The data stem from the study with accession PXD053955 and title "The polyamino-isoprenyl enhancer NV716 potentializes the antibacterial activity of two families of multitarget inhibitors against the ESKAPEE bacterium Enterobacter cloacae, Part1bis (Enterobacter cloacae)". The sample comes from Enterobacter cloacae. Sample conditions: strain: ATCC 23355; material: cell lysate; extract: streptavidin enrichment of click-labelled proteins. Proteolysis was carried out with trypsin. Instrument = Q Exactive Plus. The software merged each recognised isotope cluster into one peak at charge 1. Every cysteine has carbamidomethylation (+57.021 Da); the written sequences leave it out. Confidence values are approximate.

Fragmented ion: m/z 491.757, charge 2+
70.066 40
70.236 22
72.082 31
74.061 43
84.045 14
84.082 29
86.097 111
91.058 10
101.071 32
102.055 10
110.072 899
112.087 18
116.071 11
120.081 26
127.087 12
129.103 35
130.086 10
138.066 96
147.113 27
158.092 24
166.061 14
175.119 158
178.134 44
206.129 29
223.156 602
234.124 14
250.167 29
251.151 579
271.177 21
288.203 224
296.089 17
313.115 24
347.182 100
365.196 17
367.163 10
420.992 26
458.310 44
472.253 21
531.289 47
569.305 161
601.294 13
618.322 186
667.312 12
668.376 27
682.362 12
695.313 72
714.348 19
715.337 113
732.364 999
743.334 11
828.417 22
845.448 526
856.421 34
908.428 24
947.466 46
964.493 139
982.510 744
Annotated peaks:
y1 175.119
y2 288.203
y5 531.289
y6 618.322
y7 732.364
y8 845.448
b2 251.151
b3 365.196
b7 695.313
y1-NH3 158.092
y2-NH3 271.177
y6-NH3 601.294
y7-H2O 714.348
y7-NH3 715.337
y8-NH3 828.417
b3-H2O 347.182
a2 223.156
a7 667.312
parent 982.510
immonium E-H2O 84.045
immonium L/I 86.097
immonium E 102.055
immonium H 110.072
immonium R-NH3 112.087
Matches:
  HLNSGGELR [high, 99%]
PTMs: none; Formula: C40H67N15O14; Monoisotopic mass: 981.4992 Da; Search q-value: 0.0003; Precursor neutral mass: 981.499 Da; Order taken from the database: G5-E7